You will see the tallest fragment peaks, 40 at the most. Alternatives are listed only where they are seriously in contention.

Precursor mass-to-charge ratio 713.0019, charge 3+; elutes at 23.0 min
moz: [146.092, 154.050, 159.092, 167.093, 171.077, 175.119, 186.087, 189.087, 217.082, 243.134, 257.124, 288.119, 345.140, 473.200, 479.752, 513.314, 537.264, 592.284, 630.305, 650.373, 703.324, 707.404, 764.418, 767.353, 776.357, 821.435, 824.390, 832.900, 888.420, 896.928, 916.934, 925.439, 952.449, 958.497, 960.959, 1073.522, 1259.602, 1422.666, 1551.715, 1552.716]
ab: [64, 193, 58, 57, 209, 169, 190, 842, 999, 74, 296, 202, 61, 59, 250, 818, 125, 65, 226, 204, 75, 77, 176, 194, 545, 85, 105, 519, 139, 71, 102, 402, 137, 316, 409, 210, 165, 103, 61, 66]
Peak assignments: 175.119 -> y1+; 513.314 -> y4+; 650.373 -> y5+; 764.418 -> y6+; 958.497 -> y7+; 479.752 -> y7++; 1073.522 -> y8+; 537.264 -> y8++; 1259.602 -> y9+; 630.305 -> y9++; 1422.666 -> y10+; 1551.715 -> y11+; 776.357 -> y11++; 832.900 -> y12++; 896.928 -> y13++; 925.439 -> y14++; 960.959 -> y15++; 217.082 -> b2+; 288.119 -> b3+; 345.140 -> b4+; 473.200 -> b5+; 703.324 -> y10-NH3++; 767.353 -> y11-H2O++; 824.390 -> y12-NH3++; 888.420 -> y13-NH3++; 916.934 -> y14-NH3++; 952.449 -> y15-NH3++; 189.087 -> a2+; 186.087 -> int(GQ); 243.134 -> int(IE); 257.124 -> int(AGQ); 159.092 -> imm(W); 1552.716 -> y11+ isotope
Likeliest peptide: SEAGQIEYWDH[Carbamidomethyl]NHPQLR (medium, 70%)
Precursor neutral mass: 2135.984 Da

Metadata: The analysed material came from Arabidopsis thaliana. Recorded for this sample: strain: Columbia-0; material: germinating seeds; genotype: wild type; extract: total protein, chloroform/methanol precipitation, tryptic digest. Proteolysis: trypsin. Recorded with HCD fragmentation (instrument: Q Exactive HF).